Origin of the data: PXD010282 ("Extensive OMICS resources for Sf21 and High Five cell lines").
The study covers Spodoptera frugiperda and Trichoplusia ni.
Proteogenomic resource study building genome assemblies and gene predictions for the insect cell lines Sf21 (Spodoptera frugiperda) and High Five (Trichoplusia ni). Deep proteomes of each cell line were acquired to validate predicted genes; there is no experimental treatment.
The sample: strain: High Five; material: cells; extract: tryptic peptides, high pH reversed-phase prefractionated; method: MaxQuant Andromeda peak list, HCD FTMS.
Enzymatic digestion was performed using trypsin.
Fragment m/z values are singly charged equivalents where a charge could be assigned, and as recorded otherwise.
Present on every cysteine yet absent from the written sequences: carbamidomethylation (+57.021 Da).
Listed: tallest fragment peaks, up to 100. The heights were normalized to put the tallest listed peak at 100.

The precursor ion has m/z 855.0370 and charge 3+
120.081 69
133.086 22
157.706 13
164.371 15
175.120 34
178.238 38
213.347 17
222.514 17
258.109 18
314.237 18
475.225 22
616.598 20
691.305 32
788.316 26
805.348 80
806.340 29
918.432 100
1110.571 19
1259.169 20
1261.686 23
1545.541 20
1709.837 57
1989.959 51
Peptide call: QEVFSDSFTNDNNFLNSEANDR
Conf.: probable, 90%
Chemical formula: C107H155N31O43
Calculated mass: 2562.0895 Da
Error: -0.1 ppm
Share of listed intensity explained: 50%
Bond coverage: 6 of 21
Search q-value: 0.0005
Source protein: Eukaryotic translation initiation factor 4 gamma 3 isoform X1 (LOC113495640, A0A7E5VPR5)
Organism: Trichoplusia ni
Precursor neutral mass: 2562.089 Da
Order not shown by the fragments: Q1-E2, V3-F14, S17-E18, A19-D21
Assignments:
y_1 175.120
y_4 475.225
y_6 691.305
y_7 805.348
y_8 918.432
b_2 258.109
y_7-NH3 788.316
imm F 120.081